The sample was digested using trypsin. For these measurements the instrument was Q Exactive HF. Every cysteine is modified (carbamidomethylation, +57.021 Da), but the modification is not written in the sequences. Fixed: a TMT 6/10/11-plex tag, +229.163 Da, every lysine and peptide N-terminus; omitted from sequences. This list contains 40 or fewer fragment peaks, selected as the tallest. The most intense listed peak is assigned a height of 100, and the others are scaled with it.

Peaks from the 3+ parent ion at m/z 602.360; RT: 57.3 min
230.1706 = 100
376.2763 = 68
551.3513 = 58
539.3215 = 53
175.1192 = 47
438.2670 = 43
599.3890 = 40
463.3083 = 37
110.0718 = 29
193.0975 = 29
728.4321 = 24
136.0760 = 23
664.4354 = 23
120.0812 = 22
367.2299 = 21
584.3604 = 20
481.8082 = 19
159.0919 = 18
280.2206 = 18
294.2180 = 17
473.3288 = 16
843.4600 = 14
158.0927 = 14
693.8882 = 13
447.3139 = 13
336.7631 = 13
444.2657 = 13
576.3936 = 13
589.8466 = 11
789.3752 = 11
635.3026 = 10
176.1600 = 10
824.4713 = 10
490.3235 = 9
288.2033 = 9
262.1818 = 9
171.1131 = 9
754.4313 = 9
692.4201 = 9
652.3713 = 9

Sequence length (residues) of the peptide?
11 amino acid residues.

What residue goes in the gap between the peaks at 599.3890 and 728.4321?
The interval measures 129.0431 and matches glutamate (E), residue mass 129.0426.

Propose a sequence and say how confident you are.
{"KIFDDEPTIIR": "99%"}

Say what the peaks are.
120.08 -> imm. F; 158.09 -> y1-NH3; 175.12 -> y1; 230.17 -> intact tag; 288.20 -> y2; 294.22 -> b1^2; 481.81 -> b4^2; 539.32 -> b5^2; 599.39 -> y5; 652.37 -> b7^2; 693.89 -> b8-H2O^2; 728.43 -> y6; 843.46 -> y7

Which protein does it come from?
UMP-CMP kinase 2, mitochondrial (Cmpk2, Q3U5Q7), residues 293 to 303.

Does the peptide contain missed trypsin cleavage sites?
It contains 1, located after K1.

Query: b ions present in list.
b1, b4, b5 and b7.